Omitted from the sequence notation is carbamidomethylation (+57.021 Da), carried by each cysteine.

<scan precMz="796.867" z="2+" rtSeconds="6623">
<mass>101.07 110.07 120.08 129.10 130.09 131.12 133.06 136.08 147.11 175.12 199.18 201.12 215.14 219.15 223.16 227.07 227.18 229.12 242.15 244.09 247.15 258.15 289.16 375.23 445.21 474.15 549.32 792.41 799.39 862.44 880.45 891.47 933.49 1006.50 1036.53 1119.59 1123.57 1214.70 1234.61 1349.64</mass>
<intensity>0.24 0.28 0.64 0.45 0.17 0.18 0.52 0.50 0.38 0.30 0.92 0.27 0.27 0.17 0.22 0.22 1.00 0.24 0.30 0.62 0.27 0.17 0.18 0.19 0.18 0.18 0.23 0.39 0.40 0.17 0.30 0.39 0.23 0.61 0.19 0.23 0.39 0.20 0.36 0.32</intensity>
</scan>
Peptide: DQDDLDVNEFLNR - 99%
Chemical formula: C66H101N19O27
Calculated mass: 1591.7114 Da
Matched intensity: 36%
Backbone bonds with an ion: 9 of 12
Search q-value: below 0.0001
Protein: Abp1p (ABP1, Q5AFA8)
Species: Candida albicans
Stretches of unproven order: D1-Q2, N8-E9, F10-L11
Peak annotations: 175.12 (y1), 289.16 (y2), 549.32 (y4), 792.41 (y6), 891.47 (y7), 1006.50 (y8), 1119.59 (y9), 1234.61 (y10), 1349.64 (y11), 244.09 (b2), 474.15 (b4), 227.07 (b2-NH3), 101.07 (immonium Q), 120.08 (immonium F)
Probably mixed in: LLIQSGVYDQVVEK (2+), giving 147.11 (y1), 227.18 (b2), 375.23 (y3), 880.45 (y7), 1036.53 (y9), 1123.57 (y10)

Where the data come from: The sample comes from Candida albicans. Sample details: material: isolated mitochondria; extract: FASP trypsin digest. Digest: trypsin. The instrument was LTQ Orbitrap Elite, and the fragmentation method was HCD.